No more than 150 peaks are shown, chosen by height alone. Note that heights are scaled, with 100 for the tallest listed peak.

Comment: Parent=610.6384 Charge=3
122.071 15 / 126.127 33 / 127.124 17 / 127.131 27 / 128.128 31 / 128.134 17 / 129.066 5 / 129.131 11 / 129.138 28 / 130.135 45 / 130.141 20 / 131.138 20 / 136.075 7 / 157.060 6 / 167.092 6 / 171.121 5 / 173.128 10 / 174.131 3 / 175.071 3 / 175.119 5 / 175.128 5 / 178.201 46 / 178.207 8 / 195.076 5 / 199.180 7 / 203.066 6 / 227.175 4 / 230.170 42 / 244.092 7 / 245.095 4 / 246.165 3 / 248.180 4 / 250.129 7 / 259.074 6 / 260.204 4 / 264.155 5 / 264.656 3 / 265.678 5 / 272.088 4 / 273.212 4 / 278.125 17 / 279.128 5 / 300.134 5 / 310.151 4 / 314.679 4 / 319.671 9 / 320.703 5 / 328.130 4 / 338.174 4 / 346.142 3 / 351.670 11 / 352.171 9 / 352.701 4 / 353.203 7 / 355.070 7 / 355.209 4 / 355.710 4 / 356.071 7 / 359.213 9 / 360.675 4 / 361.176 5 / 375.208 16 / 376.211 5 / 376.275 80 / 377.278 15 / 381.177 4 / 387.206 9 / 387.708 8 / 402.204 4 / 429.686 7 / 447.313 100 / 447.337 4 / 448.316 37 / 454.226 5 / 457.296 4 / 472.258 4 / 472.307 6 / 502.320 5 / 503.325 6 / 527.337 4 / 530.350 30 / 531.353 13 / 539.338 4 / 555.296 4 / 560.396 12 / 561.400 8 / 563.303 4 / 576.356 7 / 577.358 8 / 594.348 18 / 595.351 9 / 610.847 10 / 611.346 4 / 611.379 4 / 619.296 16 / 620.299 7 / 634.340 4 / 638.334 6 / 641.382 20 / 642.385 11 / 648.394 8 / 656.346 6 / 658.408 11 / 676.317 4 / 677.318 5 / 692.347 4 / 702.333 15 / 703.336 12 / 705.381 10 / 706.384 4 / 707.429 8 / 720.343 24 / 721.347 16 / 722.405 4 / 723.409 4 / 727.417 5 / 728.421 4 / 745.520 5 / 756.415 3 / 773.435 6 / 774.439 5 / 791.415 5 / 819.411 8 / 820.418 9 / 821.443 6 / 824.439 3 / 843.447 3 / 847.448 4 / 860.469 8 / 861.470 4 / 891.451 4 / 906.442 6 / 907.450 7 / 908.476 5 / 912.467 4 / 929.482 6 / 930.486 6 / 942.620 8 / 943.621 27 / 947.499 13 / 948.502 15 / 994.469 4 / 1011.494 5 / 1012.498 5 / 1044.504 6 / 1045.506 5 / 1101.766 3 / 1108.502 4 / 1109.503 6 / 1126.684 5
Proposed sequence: (tmt)-EPM(diox)TVSSDQM(ox)AK(tmt), fairly high, 90%
Error: -1.0 ppm
Share of listed intensity explained: 55%
Bonds covered: 9 of 11
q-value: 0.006
Protein: Carbonic anhydrase 3 (Ca3, P16015)
Organism: Mus musculus
Precursor neutral mass: 1828.893 Da
Peak assignments: reporter ion at 126.127, reporter ion at 127.124, reporter ion at 127.131, reporter ion at 128.128, reporter ion at 128.134, reporter ion at 129.131, reporter ion at 129.138, reporter ion at 130.135, reporter ion at 130.141, reporter ion at 131.138, tag ion at 230.170, b1 at 359.213, y1 at 376.275, y1 iso1 at 377.278, y2 at 447.313, y2 iso1 at 448.316, y6-NH3++ at 454.226, y3-CH4SO at 530.350, y3-CH4SO iso1 at 531.353, y3 at 594.348, y3 iso1 at 595.351, b3 at 619.296, b3 iso1 at 620.299, y4-CH4SO at 658.408, a4 at 692.347, b4-H2O at 702.333, b4-H2O iso1 at 703.336, y4-NH3 at 705.381, y4-NH3 iso1 at 706.384, b4 at 720.343, b4 iso1 at 721.347, y4 at 722.405, y5-CH4SO at 773.435, y5-CH4SO iso1 at 774.439, a5 at 791.415, b5 at 819.411, y6-CH4SO at 860.469, y6-CH4SO iso1 at 861.470, b6 at 906.442, b6 iso1 at 907.450, y7-CH4SO at 947.499, y7-CH4SO iso1 at 948.502, y7-NH3 at 994.469, y7 at 1011.494, y7 iso1 at 1012.498, b8 at 1108.502

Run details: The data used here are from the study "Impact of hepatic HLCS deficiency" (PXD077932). The sample analysed here came from Mus musculus. Recorded for this sample: run type: fraction series; material: liver; genotype: Hlcs floxed; time: 24 h fasted; tmt mix: eGFP-injected control and iCre-injected Hlcs liver knockout; fraction: 15. Digestion: trypsin. The measurements used Orbitrap Fusion Lumos as the mass spectrometer and HCD for fragmentation.